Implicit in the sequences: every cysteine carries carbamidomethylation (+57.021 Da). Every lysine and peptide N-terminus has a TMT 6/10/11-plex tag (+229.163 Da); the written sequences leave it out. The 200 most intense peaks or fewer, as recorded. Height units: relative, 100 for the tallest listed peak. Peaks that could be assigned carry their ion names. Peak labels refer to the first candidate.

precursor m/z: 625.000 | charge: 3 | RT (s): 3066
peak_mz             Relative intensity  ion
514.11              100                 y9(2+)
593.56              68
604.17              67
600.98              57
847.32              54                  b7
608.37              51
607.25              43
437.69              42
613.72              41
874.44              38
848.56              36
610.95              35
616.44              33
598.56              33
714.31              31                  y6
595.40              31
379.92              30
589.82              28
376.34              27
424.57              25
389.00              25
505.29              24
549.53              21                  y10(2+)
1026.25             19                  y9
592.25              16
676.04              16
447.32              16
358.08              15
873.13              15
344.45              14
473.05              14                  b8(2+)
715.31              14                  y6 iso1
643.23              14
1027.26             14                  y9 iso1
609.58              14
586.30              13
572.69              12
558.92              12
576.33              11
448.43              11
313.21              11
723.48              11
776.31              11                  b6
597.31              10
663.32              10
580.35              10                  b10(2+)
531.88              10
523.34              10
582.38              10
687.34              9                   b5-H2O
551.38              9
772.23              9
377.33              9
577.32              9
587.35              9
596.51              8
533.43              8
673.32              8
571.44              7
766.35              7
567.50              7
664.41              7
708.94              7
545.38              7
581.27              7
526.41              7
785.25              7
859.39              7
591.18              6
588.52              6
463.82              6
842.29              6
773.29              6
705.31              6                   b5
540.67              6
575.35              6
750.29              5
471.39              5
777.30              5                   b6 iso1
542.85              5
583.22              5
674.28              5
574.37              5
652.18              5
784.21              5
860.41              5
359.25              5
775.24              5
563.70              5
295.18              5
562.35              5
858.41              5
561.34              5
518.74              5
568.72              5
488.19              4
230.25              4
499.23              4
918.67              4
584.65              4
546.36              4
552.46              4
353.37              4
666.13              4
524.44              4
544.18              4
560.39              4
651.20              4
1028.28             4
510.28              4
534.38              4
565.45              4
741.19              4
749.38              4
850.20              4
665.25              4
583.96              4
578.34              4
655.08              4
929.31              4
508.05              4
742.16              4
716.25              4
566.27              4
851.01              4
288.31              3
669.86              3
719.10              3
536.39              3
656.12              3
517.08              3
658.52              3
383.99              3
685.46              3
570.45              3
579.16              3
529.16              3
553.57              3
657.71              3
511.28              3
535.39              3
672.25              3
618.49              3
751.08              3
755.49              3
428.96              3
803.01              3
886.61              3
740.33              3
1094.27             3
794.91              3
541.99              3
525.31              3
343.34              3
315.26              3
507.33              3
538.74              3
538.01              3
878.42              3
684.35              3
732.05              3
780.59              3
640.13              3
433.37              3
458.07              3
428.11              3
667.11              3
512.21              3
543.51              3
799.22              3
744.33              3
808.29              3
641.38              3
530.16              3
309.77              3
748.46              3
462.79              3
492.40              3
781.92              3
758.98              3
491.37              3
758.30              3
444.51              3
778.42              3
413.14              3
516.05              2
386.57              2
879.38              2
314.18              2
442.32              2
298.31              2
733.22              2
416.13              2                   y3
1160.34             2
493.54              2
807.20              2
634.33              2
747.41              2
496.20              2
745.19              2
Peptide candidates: {"LGAM(+15.99)SAAPSQPNSQIR": "85%"}
Modified residues: oxidation on M4
Formula: C75[13C]4H134N23[15N]O26S
Bonds covered: 6 of 15
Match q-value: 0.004
Source protein: Death-inducer obliterator 1 (DIDO1, Q9BTC0)

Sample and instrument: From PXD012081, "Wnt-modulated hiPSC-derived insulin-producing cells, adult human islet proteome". Taxonomy: Homo sapiens. The sample: run type: fraction series; material: hiPSC-derived pancreatic endocrine cells and adult pancreatic islets (mixed in TMT pool); extract: basic pH reversed-phase peptide fraction. Cleaved with trypsin. For these measurements the instrument was Orbitrap Fusion and fragmentation was done by CID. Fragment m/z values are accurate only to about 0.5.